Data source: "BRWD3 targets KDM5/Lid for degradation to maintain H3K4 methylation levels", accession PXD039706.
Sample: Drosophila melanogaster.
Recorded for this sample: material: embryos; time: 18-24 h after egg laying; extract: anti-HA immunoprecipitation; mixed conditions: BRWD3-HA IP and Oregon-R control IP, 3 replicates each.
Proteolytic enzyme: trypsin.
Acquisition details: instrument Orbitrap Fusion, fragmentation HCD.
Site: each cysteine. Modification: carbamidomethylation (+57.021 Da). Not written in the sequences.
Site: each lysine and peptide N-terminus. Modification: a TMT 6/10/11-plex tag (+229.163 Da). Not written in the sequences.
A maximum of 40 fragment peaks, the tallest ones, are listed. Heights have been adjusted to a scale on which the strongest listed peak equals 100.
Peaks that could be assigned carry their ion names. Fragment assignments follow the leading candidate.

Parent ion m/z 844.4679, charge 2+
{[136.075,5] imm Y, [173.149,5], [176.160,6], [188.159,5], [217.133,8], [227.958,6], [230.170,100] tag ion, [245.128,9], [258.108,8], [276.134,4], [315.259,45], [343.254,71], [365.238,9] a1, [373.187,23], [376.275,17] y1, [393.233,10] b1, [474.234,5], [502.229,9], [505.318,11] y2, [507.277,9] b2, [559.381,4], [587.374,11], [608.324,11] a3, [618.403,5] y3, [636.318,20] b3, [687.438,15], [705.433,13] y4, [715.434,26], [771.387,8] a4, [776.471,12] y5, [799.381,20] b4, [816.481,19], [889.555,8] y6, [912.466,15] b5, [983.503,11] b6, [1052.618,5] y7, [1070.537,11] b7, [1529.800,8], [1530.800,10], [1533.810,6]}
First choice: YNEYLASIEK
Conf.: 0.99
PTMs: only the fixed ones
Chemical formula: C72[13C]8H124N14[15N]2O23
Calculated monoisotopic mass: 1686.9234 Da
Precursor mass error: -1.3 ppm
Intensity explained: 50%
Cleavages seen: 9 of 9
Species: Drosophila melanogaster